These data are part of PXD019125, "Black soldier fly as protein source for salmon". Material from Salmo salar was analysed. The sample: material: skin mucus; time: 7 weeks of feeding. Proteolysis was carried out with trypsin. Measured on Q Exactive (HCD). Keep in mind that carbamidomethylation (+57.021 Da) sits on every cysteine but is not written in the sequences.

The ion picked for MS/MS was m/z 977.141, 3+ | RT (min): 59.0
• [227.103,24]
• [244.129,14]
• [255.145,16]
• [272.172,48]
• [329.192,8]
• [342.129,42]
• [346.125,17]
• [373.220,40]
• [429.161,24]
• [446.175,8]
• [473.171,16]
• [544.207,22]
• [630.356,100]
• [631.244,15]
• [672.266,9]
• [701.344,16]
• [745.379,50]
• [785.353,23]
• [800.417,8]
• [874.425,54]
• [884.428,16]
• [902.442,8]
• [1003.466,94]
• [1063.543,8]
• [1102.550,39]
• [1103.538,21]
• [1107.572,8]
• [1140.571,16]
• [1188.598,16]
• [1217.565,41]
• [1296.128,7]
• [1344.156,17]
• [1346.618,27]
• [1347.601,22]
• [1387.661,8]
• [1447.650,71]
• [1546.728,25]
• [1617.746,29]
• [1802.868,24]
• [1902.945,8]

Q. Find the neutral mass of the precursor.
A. Neutral mass = 3 × (m/z − 1.00728) = 2928.401 Da.

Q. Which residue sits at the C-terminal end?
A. R, that is, arginine.

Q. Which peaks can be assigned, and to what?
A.
272.172 y2+ +PR
373.220 y3+ +T
630.356 y6+ +GSI
745.379 y7+ +D
874.425 y8+ +E
1003.466 y9+ +E
1102.550 y10+ +V
1217.565 y11+ +D
1346.618 y12+ +E
1447.650 y13+ +T
1546.728 y14+ +V
1617.746 y15+ +A
1802.868 y17+ +GK
1107.572 y21++
244.129 b3+ +GVS
255.145 y2-NH3+
1063.543 y20-NH3++
227.103 int. PE
342.129 int. PED
346.125 int. TED
429.161 int. SPED
473.171 int. PEDM
544.207 int. PEDMA
672.266 int. PEDMAQ

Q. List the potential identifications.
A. GVSPEDMAQLVGKAVTEDVEEDGSITPR, 0.99

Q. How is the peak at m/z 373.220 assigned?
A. m/z 373.220 is identified as y3+, representing the last 3 residues (TPR), charge 1+.

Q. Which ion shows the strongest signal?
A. The peak at m/z 630.356 is assigned to y6+, which represents the last 6 residues (GSITPR), charge 1+.